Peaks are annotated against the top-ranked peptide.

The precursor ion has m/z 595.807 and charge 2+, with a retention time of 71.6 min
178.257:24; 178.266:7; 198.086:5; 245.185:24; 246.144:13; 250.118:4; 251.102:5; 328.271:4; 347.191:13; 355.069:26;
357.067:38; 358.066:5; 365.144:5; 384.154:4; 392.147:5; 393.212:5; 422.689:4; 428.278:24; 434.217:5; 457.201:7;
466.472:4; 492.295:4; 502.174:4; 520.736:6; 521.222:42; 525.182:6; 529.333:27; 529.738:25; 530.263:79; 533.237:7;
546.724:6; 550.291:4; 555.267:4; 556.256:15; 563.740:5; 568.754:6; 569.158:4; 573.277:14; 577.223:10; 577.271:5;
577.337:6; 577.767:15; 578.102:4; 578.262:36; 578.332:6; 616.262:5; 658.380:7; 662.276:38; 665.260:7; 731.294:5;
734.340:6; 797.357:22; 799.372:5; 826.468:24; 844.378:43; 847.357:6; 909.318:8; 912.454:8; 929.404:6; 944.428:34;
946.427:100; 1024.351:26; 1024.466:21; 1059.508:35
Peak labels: 245.185 (y2 +LL), 529.333 (y5 +NAV), 658.380 (y6 +E), 826.468 (y8 +PA), 251.102 (b2 +SY), 365.144 (b3 +N), 533.237 (b5 +PA), 662.276 (b6 +E), 847.357 (b8 +NA), 946.427 (b9 +V), 1059.508 (b10 +L), 929.404 (b9-NH3)
Peptide call: SYNPAENAVLL
Certainty: secure, 99%
Runners-up: none
Modifications: none
Chemical formula: C53H83N13O18
Intensity explained: 29%
Protein's organism: Homo sapiens
Observed mass: 1189.599 Da
Order not fixed by the main ion series: S1-Y2, P4-A5, N7-A8
Likely also present: NYRDTFFNL, charge 2, m/z 595.29; its peaks: 246.144 (y2), 393.212 (y3), 434.217 (b3), 797.357 (b6), 912.454 (y7), 944.428 (b7)

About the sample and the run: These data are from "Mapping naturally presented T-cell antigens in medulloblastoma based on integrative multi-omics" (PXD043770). Taxon: Homo sapiens. Conditions of this sample: material: brain tumor tissue; clinical group: medulloblastoma; extract: HLA class I immunoprecipitation (W6/32). There was no protease digestion in this experiment. Instrument and fragmentation method: Orbitrap Fusion Lumos, CID.